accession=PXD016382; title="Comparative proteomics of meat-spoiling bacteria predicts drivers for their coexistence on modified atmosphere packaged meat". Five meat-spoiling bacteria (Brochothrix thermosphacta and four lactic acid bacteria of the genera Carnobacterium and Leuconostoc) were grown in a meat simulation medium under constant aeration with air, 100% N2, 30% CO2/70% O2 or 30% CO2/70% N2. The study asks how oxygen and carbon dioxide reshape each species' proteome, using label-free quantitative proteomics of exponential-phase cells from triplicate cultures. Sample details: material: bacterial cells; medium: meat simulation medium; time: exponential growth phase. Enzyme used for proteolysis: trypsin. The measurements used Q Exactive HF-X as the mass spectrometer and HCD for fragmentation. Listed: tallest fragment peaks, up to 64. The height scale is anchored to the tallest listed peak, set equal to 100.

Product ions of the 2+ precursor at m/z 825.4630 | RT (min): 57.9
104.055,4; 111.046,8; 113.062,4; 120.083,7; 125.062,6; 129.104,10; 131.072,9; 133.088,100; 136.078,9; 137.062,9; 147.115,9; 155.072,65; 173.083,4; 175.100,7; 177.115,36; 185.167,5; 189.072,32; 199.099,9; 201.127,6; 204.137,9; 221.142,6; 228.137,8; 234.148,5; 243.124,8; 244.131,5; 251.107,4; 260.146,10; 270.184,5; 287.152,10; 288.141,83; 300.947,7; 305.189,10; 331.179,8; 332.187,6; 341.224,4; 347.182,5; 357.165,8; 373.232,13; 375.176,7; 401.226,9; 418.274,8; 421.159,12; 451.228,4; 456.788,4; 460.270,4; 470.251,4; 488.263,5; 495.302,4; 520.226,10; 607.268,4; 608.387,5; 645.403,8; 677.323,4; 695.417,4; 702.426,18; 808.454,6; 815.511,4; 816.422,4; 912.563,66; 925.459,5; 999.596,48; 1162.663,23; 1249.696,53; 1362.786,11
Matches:
#1 MGVISYSPLGGGLLTGK	99%
Mods: none
Matched intensity: 55%
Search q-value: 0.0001
Fragment annotation: 288.141 b3; 912.563 y10; 1249.696 y13; 999.596 y11; 189.072 b2; 1162.663 y12; 702.426 y8; 373.232 a4; 1362.786 y14; 260.146 a3; 129.104 y1-H2O; 305.189 y3; 136.078 imm Y; 147.115 y1; 204.137 y2; 401.226 b4; 418.274 y4; 228.137 internal-LGG; 645.403 y7; 201.127 internal-IS; 488.263 b5; 270.184 internal-GVI; 470.251 b5-H2O; 456.788 y10^2; 104.055 imm M; 341.224 internal-GGLL; 495.302 internal-PLGGGL; 815.511 y9; 451.228 internal-ISYS; 251.107 internal-SY